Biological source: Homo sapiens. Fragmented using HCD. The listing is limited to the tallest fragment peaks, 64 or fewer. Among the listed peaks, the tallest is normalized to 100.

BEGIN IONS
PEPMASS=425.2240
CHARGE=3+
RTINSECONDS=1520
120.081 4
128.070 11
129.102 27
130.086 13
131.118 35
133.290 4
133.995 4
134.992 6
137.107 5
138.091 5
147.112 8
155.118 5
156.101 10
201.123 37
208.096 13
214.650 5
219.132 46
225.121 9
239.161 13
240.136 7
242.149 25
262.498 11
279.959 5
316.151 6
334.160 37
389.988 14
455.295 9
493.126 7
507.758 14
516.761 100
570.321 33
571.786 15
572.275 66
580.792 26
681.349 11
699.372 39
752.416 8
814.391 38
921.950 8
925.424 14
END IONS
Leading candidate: LQFADQLFYK with an M+1 precursor
Confidence in the match: 45%
Other possibilities: LQFADQ(deam)LFYK (40%)
The extra dalton could be deamidation or an isotope peak.
Observed mass: 1272.650 Da (M+1 peak)
Assignments under the best match: {"Imm-F": 120.081, "y1-H2O": 129.102, "y1-NH3": 130.086, "y1": 147.112, "b2-NH3": 225.121, "b2": 242.149, "y8-NH3^2": 507.758, "y4": 570.321, "y9-NH3^2": 571.786, "y5-NH3": 681.349}